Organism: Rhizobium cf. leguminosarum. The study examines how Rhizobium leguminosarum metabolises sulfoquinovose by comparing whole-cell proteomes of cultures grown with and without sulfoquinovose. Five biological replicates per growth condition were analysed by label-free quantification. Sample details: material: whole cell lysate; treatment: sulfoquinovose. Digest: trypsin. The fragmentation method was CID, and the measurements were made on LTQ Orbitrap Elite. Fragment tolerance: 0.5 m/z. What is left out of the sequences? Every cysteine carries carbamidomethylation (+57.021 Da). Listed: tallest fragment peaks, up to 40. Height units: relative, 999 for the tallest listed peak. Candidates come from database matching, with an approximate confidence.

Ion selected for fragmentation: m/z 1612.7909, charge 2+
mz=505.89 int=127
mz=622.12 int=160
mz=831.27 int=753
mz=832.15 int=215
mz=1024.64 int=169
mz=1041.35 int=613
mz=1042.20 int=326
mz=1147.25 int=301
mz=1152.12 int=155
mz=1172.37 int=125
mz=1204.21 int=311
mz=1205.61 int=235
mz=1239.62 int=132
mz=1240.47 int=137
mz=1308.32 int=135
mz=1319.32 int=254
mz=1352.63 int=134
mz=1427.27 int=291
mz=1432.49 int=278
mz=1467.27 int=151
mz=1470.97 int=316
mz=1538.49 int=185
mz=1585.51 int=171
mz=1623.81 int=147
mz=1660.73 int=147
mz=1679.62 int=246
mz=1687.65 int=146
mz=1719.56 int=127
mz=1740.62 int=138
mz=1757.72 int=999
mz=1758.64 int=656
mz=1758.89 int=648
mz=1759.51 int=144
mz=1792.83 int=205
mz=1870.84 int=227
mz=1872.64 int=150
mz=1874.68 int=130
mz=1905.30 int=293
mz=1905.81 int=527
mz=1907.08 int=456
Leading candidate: LGIPVVAIIDSNCDPDLIDYPIPGNDDASR
Estimated confidence: highly likely
Chemical formula: C140H222N36O49S
Theoretical neutral mass: 3223.5707 Da
Error: -1.1 ppm
Observed mass: 3223.567 Da
Marked peaks:
mz=505.89 int=127 ?
mz=622.12 int=160 ?
mz=831.27 int=753 y8
mz=832.15 int=215 y8 isotope
mz=1024.64 int=169 ?
mz=1041.35 int=613 y10
mz=1042.20 int=326 y10 isotope
mz=1147.25 int=301 ?
mz=1152.12 int=155 ?
mz=1172.37 int=125 ?
mz=1204.21 int=311 y11
mz=1205.61 int=235 ?
mz=1239.62 int=132 ?
mz=1240.47 int=137 ?
mz=1308.32 int=135 ?
mz=1319.32 int=254 y12
mz=1352.63 int=134 b13
mz=1427.27 int=291 ?
mz=1432.49 int=278 y13
mz=1467.27 int=151 ?
mz=1470.97 int=316 y27++
mz=1538.49 int=185 ?
mz=1585.51 int=171 ?
mz=1623.81 int=147 ?
mz=1660.73 int=147 y15
mz=1679.62 int=246 b16
mz=1687.65 int=146 ?
mz=1719.56 int=127 ?
mz=1740.62 int=138 y16-NH3
mz=1757.72 int=999 y16
mz=1758.64 int=656 y16 isotope
mz=1758.89 int=648 ?
mz=1759.51 int=144 ?
mz=1792.83 int=205 b17
mz=1870.84 int=227 ?
mz=1872.64 int=150 y17
mz=1874.68 int=130 ?
mz=1905.30 int=293 ?
mz=1905.81 int=527 b18
mz=1907.08 int=456 ?